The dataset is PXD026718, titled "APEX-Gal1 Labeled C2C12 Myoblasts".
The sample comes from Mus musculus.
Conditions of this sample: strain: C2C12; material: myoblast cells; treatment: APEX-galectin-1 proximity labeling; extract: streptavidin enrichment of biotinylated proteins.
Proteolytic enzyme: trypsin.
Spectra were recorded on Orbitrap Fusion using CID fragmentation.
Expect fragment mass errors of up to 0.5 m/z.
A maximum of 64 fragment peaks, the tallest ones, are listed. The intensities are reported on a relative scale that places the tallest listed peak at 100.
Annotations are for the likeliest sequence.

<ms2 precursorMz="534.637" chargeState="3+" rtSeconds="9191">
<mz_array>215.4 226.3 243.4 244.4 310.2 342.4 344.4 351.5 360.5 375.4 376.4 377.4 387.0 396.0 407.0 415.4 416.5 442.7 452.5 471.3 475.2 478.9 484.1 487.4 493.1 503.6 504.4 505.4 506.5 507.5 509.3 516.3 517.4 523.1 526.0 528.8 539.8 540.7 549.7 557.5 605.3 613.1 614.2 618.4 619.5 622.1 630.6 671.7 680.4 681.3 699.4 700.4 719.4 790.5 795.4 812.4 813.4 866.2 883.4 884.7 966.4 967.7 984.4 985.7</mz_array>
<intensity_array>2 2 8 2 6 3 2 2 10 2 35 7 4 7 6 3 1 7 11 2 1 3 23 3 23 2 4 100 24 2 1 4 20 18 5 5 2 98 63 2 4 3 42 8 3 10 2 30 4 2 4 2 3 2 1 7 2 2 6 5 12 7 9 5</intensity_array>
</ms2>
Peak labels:
y1 +K(tmt) 376.4
y2 +E 505.4
y3 +L 618.4
y4 +T 719.4
y4(2+) 360.5
y5 +A 790.5
y6(2+) +L 452.5
y10(2+) 680.4
b4 471.3
b6 +DL 699.4
b7 +L 812.4
b8 +A 883.4
b9 +T 984.4
b9(2+) 493.1
b10(2+) +L 549.7
b11(2+) +E 614.2
y9-H2O(2+) 622.1
b9-H2O 966.4
b10-H2O(2+) 540.7
y10-H2O(2+) or y10-NH3(2+) 671.7
y1 13C 377.4
y2 13C 506.5
y3 13C 619.5
b6 13C 700.4
b7 13C 813.4
Leading candidate: NQVEDLLATLEK(tmt)
Match probability: 99%
Elemental formula: C67[13C]4H121N16[15N]O24
Calculated mass: 1600.8875 Da
Explained intensity: 74%
Bond coverage: 8 of 11
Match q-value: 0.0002
Neutral mass: 1600.889 Da